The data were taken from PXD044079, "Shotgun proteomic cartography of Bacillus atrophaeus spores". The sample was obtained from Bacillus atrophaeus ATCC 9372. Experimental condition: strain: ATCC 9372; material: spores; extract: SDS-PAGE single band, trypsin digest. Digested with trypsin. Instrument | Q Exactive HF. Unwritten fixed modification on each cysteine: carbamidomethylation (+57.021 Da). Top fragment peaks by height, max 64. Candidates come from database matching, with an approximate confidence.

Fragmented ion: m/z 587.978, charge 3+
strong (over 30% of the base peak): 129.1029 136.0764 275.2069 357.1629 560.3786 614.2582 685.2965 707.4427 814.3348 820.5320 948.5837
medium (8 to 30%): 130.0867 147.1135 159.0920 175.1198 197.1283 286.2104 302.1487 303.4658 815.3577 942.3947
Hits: {"CPVEQAEQLFTALKK": "very high"}
PTMs: only the fixed ones
Share of listed intensity explained: 73%
Backbone bonds with an ion: 9 of 14
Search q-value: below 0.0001
From protein: Acylaminoacyl-peptidase (BATR1942_13940, A0ABM5M0R1)
Protein positions: 603-617
Taxon: Bacillus atrophaeus
Precursor neutral mass: 1760.912 Da
Peak identities: y1-H2O (129.1029) | y1-NH3 (130.0867) | y1 (147.1135) | internal-PV (197.1283) | y2 (275.2069) | b3 (357.1629) | y5 (560.3786) | b5 (614.2582) | b6 (685.2965) | y6 (707.4427) | b7 (814.3348) | y7 (820.5320) | b8 (942.3947) | y8 (948.5837)